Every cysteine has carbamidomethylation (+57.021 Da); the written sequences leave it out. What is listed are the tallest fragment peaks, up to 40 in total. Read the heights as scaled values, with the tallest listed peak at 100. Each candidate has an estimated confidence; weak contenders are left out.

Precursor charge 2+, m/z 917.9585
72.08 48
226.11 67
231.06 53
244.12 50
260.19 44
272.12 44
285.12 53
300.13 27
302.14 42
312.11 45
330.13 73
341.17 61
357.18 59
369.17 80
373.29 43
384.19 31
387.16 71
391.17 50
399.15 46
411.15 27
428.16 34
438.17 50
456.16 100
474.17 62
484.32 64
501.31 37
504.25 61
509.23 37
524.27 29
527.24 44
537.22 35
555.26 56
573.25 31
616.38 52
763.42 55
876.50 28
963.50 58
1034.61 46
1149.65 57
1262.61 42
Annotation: 260.19 = y2+; 373.29 = y3+; 501.31 = y4+; 616.38 = y5+; 763.42 = y6+; 876.50 = y7+; 963.50 = y8+; 1034.61 = y9+; 1149.65 = y10+; 1262.61 = y11+; 231.06 = b2+; 330.13 = b3+; 387.16 = b4+; 474.17 = b5+; 573.25 = b6+; 312.11 = b3-H2O+; 369.17 = b4-H2O+; 456.16 = b5-H2O+; 555.26 = b6-H2O+; 302.14 = a3+; 72.08 = V immonium
Proposed sequence: DDVGSVIDASLFDQLLK [near certain, 99%]
Modified residues: none | Formula: C81H131N19O29 | Mass error: -18.3 ppm | Measured neutral mass: 1833.902 Da | Peptide ends: one end was not made by the enzyme | Residues the ladder does not order: L16-K17

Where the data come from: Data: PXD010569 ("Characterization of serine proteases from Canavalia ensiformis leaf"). Sample species: Canavalia ensiformis. Experimental condition: run type: fraction series; material: leaf; extract: water extract, benzamidine-sepharose affinity eluate (serine protease enriched); fraction: gel band 11. The digest was prepared with trypsin. Acquisition instrument: Q-Tof micro. Fragment masses are of low resolution, good to about 0.5 m/z.